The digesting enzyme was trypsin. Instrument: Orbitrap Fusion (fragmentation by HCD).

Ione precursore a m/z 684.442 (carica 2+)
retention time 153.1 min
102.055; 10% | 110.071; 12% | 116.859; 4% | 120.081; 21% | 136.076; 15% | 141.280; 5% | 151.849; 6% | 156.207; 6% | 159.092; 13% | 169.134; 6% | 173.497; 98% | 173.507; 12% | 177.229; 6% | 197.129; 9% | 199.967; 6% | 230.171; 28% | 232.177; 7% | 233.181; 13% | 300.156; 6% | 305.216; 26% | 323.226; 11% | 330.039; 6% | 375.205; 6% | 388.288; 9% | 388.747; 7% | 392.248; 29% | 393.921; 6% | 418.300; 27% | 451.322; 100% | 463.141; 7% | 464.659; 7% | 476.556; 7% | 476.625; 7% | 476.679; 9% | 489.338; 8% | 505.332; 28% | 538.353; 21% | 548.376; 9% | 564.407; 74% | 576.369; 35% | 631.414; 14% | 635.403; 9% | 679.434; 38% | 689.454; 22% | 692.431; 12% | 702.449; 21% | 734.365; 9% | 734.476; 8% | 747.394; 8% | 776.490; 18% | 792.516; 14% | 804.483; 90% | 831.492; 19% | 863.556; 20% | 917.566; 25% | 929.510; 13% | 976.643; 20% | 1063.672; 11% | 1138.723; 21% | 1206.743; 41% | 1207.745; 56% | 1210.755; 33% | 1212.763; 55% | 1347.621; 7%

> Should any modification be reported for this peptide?
Yes. To be listed: a TMTpro tag on the N-terminus and a TMTpro tag on K7.

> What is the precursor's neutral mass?
Subtract 1.00728 from the m/z and multiply the result by 2: 1366.869 Da.

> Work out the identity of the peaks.
y1 = 451.322 | y2 = 564.407 | y3 = 679.434 | y4 = 792.516 | y5 = 863.556 | y6 = 976.643 | b1 = 392.248 | b2 = 505.332 | b3 = 576.369 | b4 = 689.454 | b5 = 804.483 | b6 = 917.566 | a3 = 548.376 | a5 = 776.490 | int. ALD = 300.156 | whole tag = 305.216

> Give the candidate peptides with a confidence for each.
(tmtpro)-SLALDLK(tmtpro), 0.98

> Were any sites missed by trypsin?
Zero missed sites.

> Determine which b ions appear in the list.
b1, b2, b3, b4, b5 and b6.